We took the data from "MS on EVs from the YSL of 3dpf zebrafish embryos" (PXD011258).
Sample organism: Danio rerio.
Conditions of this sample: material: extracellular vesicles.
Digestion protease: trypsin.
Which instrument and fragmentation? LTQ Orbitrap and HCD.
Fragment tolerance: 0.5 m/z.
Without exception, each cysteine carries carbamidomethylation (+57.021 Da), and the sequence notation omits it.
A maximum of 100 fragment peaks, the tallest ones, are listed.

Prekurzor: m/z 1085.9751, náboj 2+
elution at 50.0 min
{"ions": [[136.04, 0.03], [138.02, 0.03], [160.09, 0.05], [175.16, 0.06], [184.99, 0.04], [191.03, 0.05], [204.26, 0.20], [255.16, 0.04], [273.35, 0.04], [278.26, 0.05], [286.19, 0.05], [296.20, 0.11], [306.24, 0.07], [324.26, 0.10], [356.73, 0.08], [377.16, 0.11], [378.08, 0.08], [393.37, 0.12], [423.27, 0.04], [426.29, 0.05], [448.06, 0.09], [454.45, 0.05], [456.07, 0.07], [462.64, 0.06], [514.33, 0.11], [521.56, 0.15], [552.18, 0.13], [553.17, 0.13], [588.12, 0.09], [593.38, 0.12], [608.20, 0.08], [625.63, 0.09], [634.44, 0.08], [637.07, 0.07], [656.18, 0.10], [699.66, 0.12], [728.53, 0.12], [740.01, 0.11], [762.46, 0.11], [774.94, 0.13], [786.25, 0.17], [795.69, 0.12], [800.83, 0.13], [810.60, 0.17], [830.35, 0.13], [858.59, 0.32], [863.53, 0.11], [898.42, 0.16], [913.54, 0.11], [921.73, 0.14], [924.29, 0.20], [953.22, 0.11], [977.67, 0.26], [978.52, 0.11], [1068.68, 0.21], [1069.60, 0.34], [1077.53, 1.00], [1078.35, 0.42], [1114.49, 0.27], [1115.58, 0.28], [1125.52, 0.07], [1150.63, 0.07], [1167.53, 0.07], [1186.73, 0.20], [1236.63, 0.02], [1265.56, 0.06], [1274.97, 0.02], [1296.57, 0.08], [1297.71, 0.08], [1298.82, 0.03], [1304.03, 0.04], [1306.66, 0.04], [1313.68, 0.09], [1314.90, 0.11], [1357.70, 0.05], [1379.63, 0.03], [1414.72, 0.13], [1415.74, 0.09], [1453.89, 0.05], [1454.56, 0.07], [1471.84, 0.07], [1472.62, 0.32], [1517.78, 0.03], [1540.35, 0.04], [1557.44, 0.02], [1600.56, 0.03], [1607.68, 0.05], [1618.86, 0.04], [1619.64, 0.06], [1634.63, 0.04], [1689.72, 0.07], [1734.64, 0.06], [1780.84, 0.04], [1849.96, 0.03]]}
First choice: CYNDFGTQAHTNQIQSMR
How sure: 99%
Mods: only the fixed ones | Intensity explained: 25% | Cleavages seen: 13 of 17 | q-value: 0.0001 | Source protein: Beta-crystallin A2 (cryba2b, Q45FX9) | Precursor neutral mass: 2169.936 Da
Matched peaks: 136.04 [immonium Y]; 175.16 [y1]; 296.20 [a2]; 324.26 [b2]; 393.37 [y3]; 521.56 [y4]; 593.38 [y10^2+]; 634.44 [y5]; 762.46 [y6]; 830.35 [a7]; 858.59 [b7]; 977.67 [y8]; 978.52 [y8 isotope]; 1114.49 [y9]; 1167.53 [y10-18]; 1296.57 [y11-17]; 1313.68 [y11]; 1414.72 [y12]; 1415.74 [y12 isotope]; 1453.89 [y13-18]; 1471.84 [y13]; 1618.86 [y14]